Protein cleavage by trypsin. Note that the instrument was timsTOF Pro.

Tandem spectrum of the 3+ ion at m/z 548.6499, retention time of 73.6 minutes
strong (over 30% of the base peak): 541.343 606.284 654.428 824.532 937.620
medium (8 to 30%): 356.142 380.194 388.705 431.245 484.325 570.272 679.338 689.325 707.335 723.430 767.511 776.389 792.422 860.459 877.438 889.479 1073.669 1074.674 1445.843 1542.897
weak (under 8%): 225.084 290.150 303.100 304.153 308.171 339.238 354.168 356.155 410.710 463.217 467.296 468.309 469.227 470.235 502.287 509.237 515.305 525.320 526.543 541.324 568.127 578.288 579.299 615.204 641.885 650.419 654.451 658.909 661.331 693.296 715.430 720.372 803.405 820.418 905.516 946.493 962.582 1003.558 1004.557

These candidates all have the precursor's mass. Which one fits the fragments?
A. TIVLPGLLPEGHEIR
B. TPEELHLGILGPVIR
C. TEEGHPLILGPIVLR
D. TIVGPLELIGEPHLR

B; TPEELHLGILGPVIR.

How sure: confident, 99%
What each peak is: 308.171 -> internal-HLG, 354.168 -> b6^2, 356.142 -> internal-PEE, 380.194 -> internal-ELH, 410.710 -> b7^2, 467.296 -> y4-NH3, 469.227 -> internal-PEEL, 484.325 -> y4, 509.237 -> internal-EELH, 541.343 -> y5, 570.272 -> b5, 606.284 -> internal-PEELH, 654.428 -> y6, 658.909 -> y12^2, 679.338 -> a6, 689.325 -> b6-H2O, 707.335 -> b6, 723.430 -> y13^2, 767.511 -> y7, 792.422 -> a7, 820.418 -> b7, 824.532 -> y8, 877.438 -> b8, 937.620 -> y9, 1074.674 -> y10, 1445.843 -> y13, 1542.897 -> y14